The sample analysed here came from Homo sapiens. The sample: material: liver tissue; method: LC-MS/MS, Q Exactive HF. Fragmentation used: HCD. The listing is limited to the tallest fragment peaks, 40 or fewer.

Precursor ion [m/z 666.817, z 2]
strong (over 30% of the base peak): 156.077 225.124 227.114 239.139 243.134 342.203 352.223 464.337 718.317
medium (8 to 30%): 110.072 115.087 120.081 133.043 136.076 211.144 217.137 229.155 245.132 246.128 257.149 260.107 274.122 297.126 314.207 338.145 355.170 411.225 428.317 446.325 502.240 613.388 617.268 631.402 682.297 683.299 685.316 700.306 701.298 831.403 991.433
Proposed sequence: [Acetyl]-SLVC[Carbamidomethyl]LTDFQAH - 99%
Elemental formula: C58H89N15O19S; Monoisotopic mass: 1331.6180 Da; Share of listed intensity explained: 56%; Bond coverage: 7 of 10; Protein match: 2-Hydroxyacid oxidase 2 (HAO2, Q9NYQ3); Location: 2-12; Species: Homo sapiens; Measured neutral mass: 1331.619 Da
Interpreted peaks:
b2-H2O: 225.124
b2: 243.134
y1: 156.077
y2: 227.114
b3: 342.203
y6: 718.317
y8: 991.433
int(C[Carbamidomethyl]L-CO): 246.128
immonium H: 110.072
int(C[Carbamidomethyl]L): 274.122
a3: 314.207
y5: 617.268
y3: 355.170
immonium F: 120.081
int(VC[Carbamidomethyl]): 260.107
immonium C(cam): 133.043
y3-NH3: 338.145
y6-H2O: 700.306